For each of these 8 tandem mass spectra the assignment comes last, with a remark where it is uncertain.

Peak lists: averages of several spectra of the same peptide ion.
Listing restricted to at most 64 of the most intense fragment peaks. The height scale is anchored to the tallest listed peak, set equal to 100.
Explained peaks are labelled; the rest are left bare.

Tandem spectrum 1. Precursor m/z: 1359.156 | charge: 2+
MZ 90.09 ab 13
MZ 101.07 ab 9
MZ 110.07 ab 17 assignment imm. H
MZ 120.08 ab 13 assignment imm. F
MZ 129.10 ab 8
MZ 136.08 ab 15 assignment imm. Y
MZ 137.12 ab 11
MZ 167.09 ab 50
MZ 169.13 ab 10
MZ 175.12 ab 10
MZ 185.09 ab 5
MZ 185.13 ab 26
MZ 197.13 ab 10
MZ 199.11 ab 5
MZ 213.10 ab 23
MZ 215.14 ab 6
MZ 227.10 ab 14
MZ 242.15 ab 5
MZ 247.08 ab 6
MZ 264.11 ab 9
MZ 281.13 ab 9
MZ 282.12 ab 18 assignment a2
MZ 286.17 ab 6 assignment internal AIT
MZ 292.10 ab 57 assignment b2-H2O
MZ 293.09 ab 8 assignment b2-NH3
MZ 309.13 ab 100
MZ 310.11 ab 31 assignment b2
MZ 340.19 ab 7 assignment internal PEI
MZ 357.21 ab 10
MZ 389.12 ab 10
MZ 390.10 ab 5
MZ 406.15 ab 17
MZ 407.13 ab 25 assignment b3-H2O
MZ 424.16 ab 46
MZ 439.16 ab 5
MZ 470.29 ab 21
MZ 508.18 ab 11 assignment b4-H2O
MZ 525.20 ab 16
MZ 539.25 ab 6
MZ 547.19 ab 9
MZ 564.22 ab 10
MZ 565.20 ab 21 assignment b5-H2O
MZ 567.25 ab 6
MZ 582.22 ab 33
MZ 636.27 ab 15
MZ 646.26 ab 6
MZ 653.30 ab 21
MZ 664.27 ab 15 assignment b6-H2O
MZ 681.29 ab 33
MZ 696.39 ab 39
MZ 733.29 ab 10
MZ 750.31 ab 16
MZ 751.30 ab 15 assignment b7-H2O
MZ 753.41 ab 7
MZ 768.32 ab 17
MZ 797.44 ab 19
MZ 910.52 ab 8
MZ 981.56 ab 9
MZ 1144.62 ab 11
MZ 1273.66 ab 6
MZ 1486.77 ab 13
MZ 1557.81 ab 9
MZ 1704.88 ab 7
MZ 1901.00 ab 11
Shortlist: {"[+58.0055]-NHDTGVSPVFAGGVEYAITPEIATR[+58.0055]": "60%"}

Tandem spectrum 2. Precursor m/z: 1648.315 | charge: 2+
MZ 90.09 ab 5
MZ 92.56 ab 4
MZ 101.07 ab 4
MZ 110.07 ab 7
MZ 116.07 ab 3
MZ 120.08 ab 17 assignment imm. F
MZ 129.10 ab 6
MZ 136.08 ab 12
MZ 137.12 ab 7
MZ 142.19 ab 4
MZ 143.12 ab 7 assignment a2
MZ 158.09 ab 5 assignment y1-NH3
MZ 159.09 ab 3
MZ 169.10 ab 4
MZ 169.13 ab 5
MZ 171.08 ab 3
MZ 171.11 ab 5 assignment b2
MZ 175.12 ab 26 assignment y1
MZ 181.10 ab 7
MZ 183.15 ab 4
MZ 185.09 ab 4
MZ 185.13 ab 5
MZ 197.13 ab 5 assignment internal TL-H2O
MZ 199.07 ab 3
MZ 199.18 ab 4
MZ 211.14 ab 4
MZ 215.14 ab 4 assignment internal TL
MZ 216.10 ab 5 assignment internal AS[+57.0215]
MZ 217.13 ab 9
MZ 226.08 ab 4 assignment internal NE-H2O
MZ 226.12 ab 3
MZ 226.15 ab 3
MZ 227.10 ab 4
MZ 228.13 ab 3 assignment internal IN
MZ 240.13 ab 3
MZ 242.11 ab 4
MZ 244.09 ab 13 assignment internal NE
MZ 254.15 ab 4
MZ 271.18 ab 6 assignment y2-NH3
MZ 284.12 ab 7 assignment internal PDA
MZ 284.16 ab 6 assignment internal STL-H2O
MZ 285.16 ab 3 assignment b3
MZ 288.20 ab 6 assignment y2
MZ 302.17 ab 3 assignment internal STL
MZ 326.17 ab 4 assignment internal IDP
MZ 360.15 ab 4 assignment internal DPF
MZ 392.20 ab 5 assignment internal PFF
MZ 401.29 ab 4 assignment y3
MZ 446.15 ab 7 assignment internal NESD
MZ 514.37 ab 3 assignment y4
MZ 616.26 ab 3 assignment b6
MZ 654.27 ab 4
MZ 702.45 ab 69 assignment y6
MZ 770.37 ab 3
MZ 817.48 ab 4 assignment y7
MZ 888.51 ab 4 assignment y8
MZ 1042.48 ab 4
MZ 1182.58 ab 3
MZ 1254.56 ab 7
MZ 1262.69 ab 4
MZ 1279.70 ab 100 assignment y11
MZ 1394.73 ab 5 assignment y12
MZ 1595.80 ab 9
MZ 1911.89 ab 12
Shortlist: {"GINESDMVLMPDAS[+57.0215]TAVIDPFFADSTLIIR": "90%"}
Modified residues: carbamidomethylation on S14

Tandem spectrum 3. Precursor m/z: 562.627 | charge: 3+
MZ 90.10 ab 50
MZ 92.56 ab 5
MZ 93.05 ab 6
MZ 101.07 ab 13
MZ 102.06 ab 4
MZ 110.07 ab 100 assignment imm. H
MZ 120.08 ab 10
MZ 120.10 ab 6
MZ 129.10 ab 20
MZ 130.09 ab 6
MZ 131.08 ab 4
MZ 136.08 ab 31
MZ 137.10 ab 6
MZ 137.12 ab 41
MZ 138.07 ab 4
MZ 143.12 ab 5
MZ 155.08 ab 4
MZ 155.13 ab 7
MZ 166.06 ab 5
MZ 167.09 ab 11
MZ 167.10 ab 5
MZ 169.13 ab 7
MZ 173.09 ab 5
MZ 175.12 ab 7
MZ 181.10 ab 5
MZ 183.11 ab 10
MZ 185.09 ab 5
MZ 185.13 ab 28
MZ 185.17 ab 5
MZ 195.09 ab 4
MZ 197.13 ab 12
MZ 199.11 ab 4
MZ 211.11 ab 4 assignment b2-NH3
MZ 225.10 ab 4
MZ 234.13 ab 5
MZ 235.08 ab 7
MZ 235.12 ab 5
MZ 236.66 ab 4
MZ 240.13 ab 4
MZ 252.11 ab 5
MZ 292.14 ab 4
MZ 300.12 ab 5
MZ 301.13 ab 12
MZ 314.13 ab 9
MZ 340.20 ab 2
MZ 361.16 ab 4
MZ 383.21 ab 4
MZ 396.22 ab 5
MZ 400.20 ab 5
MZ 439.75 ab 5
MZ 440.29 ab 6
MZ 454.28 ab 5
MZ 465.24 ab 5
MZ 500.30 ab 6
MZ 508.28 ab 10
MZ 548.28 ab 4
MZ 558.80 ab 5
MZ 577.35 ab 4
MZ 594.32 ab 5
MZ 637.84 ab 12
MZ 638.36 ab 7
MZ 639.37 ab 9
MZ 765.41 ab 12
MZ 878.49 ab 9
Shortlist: {"LNHSATHLM[+57.0215]HAALR[+57.0215]": "45%", "LNHSATHLMH[+57.0215]AALR[+57.0215]": "5%"}

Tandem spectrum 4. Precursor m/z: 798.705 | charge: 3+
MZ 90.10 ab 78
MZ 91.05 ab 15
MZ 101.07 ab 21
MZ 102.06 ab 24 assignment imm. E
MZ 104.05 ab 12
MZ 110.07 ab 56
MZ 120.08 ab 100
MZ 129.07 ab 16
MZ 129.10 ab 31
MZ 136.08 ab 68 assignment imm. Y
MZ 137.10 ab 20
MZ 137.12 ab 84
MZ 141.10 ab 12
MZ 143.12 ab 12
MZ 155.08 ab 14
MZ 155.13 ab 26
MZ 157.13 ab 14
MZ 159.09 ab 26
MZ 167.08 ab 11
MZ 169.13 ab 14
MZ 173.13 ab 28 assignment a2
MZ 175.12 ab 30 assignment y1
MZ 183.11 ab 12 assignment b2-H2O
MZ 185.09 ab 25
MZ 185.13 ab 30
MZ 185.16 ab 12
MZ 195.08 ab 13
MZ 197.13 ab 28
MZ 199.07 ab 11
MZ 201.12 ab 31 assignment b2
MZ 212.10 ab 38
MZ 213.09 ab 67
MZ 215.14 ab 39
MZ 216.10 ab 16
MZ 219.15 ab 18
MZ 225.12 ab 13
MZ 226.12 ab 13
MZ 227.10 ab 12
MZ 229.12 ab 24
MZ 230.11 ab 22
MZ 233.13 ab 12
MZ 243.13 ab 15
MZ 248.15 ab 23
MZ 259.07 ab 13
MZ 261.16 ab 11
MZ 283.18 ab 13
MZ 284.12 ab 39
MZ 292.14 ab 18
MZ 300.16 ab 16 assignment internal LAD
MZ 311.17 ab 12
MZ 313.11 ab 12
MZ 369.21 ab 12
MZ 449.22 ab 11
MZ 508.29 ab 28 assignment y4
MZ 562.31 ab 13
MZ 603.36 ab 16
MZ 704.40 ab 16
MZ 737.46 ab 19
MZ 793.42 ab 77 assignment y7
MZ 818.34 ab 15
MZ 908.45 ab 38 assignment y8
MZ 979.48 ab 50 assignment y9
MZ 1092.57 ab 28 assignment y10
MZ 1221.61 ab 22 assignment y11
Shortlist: {"VTAVDAK[+79.9663]GAT[+79.9663]VELADGVEGYLR": "65%", "VT[+79.9663]AVDAK[+79.9663]GATVELADGVEGYLR": "20%"}

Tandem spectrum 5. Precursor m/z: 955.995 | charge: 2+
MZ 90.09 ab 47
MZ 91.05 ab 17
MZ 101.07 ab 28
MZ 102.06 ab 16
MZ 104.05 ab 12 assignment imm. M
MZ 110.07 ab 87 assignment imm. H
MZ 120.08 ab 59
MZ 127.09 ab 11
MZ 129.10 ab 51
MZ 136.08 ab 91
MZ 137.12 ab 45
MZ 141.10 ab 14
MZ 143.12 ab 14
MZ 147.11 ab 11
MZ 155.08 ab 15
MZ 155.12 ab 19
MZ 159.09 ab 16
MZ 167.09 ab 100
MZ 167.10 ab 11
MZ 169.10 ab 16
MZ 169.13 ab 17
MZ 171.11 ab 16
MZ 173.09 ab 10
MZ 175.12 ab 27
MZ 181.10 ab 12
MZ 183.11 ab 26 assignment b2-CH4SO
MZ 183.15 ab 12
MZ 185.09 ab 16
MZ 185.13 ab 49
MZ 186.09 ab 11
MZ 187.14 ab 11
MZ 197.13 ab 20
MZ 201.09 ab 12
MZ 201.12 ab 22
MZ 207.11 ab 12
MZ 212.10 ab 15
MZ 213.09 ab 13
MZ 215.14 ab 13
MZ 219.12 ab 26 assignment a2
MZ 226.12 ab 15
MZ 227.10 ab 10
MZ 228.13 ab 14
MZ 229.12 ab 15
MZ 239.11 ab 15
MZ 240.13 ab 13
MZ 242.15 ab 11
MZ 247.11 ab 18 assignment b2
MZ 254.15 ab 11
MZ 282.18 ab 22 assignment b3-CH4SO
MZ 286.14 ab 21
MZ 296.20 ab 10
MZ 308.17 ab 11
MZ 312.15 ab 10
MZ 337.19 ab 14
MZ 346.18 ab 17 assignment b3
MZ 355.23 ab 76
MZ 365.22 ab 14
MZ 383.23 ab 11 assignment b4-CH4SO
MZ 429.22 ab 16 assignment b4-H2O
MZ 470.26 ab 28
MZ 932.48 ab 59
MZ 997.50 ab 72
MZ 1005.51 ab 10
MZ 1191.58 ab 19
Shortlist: {"M[+15.9949]VVTLIHPIAM[+57.0215]DDGLR[+57.0215]": "35%", "M[+15.9949]VVTLIH[+57.0215]PIAMDDGLR[+57.0215]": "15%"}

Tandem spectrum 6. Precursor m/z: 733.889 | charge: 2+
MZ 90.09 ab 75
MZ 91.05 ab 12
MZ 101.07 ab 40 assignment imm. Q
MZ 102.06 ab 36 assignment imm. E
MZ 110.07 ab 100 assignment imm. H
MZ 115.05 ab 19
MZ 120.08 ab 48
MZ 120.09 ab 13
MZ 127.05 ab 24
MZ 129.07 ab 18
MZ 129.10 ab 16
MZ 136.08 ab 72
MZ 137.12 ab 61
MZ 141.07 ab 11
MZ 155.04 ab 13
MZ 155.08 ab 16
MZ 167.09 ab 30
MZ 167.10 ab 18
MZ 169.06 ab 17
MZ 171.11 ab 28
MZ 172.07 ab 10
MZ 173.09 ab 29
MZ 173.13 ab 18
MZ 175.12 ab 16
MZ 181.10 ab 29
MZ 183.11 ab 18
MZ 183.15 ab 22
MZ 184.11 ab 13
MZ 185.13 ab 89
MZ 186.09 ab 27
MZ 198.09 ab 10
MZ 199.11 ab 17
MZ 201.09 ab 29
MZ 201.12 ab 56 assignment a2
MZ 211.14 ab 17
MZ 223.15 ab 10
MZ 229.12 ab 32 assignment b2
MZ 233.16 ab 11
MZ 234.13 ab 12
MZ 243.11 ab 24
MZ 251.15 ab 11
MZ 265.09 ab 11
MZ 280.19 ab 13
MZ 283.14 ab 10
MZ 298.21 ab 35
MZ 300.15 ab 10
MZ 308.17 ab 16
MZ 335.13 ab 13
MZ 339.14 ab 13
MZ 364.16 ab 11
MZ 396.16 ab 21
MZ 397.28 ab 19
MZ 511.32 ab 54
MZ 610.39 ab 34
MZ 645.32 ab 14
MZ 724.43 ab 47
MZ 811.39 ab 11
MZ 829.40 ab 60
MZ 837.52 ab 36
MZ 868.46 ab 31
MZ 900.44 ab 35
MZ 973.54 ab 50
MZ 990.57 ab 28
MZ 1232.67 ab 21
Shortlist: {"VEGGQH[+15.9949]LNVNVLR[+15.9949]": "60%"}

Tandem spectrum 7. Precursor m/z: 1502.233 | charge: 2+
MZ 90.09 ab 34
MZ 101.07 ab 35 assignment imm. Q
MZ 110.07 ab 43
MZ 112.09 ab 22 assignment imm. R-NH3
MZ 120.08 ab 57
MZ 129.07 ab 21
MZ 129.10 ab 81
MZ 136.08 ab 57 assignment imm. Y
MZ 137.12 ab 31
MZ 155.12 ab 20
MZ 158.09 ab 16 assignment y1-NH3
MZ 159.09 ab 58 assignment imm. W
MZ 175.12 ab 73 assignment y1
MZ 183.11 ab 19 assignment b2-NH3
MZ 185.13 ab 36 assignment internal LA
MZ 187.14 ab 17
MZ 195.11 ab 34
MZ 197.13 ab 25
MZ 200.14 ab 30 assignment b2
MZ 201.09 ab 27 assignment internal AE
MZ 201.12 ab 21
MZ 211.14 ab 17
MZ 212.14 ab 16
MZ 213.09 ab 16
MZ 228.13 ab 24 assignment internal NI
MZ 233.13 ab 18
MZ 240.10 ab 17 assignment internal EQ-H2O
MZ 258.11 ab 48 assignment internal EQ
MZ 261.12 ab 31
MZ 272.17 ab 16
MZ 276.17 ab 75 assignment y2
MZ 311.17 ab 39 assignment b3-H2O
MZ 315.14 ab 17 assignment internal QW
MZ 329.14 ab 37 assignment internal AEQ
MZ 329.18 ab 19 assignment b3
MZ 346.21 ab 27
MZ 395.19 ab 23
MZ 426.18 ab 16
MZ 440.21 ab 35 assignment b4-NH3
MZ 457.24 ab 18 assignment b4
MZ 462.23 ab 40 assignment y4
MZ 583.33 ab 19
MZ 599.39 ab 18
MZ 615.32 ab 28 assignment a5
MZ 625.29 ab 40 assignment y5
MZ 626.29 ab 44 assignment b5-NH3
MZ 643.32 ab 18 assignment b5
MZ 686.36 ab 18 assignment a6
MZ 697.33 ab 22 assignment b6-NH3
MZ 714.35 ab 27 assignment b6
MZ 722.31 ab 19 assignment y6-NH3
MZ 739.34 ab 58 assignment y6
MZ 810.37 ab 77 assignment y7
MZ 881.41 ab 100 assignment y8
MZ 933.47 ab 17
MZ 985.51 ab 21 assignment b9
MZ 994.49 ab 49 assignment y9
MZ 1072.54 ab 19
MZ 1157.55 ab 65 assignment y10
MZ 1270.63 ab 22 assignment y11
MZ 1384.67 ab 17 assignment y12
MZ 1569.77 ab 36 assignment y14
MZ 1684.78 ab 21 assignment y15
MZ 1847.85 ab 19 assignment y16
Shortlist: {"KAEQWATGLK[+43.0058]YDANNIYLAANYGETR": "99%"}
Modified residues: carbamylation on K10

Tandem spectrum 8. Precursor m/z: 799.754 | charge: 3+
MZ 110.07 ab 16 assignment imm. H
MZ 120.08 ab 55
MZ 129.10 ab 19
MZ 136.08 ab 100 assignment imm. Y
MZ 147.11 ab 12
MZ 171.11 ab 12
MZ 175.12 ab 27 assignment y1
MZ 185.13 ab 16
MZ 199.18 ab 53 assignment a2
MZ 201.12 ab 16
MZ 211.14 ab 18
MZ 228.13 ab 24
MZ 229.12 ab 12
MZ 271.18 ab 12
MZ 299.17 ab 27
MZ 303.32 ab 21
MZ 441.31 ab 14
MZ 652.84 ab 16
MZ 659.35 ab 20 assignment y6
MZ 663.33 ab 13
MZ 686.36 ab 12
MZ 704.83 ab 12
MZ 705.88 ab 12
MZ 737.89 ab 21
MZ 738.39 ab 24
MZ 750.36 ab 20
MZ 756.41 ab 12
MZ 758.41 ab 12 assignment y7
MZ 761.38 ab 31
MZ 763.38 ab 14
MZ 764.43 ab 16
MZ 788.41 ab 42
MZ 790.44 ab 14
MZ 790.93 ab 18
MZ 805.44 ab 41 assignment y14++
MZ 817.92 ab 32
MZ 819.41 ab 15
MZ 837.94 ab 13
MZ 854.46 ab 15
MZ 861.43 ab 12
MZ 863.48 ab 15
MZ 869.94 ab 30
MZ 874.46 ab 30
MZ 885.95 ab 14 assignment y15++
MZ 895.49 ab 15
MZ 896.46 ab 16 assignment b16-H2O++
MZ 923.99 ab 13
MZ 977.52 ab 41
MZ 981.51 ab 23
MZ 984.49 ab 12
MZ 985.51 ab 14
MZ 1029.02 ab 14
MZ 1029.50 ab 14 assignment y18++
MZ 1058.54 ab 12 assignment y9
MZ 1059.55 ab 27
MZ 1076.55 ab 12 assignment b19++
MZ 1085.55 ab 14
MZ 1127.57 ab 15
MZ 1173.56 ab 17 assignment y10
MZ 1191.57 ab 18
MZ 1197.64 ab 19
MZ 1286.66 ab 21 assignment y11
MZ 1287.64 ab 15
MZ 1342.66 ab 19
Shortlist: {"LLLSEAC[+58.0055]PLILDYHVALDNAR": "99%"}
Modified residues: carboxymethylation on C7

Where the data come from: Species sampled: Escherichia coli. For these spectra the fragmentation method was HCD.